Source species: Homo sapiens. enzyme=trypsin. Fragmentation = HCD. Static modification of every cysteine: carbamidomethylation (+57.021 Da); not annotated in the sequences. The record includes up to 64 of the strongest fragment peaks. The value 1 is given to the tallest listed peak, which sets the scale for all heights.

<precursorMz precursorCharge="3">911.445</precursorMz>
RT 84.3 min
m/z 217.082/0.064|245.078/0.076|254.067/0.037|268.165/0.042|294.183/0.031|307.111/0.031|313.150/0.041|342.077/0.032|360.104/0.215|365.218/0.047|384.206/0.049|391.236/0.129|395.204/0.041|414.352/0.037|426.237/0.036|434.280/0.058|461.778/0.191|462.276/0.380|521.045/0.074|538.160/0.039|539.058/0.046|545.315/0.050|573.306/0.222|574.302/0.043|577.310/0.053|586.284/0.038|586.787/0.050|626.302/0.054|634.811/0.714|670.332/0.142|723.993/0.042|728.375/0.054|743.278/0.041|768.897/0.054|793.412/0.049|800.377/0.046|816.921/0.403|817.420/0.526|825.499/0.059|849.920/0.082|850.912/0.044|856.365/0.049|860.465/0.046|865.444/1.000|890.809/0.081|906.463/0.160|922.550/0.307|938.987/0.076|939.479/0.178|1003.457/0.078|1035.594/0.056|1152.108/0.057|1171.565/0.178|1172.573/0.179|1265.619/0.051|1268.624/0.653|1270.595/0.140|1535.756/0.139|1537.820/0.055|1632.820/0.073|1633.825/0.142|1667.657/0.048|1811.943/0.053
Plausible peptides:
1. DEDAPTGGLFPPPVAPPAATQNGHYGR, high
Molecular formula: C121H178N34O39; Monoisotopic mass: 2731.2990 Da; Backbone bonds with an ion: 12 of 26; Protein match: Zinc finger and BTB domain-containing protein 7A (ZBTB7A, O95365); Observed mass: 2731.313 Da
Labelled peaks:
217.08: a2
245.08: b2
268.17: int(PVA)
294.18: int(PPV)
313.15: int(PTGG)
360.10: b3
365.22: int(PPVA)
391.24: int(PPPV)
395.20: y3
426.24: int(PTGGL)
573.31: int(PTGGLF)
586.28: y11++
586.79: y11++ M+1
626.30: y12-NH3++
634.81: y12++
670.33: y13++
743.28: b8
816.92: y16++
817.42: y16++ M+1
856.37: b9
865.44: y17++
938.99: y18++
1003.46: y9
1171.57: y11
1172.57: y11 M+1
1268.62: y12
1270.60: b26-H2O++
1535.76: y15
1632.82: y16
1633.83: y16 M+1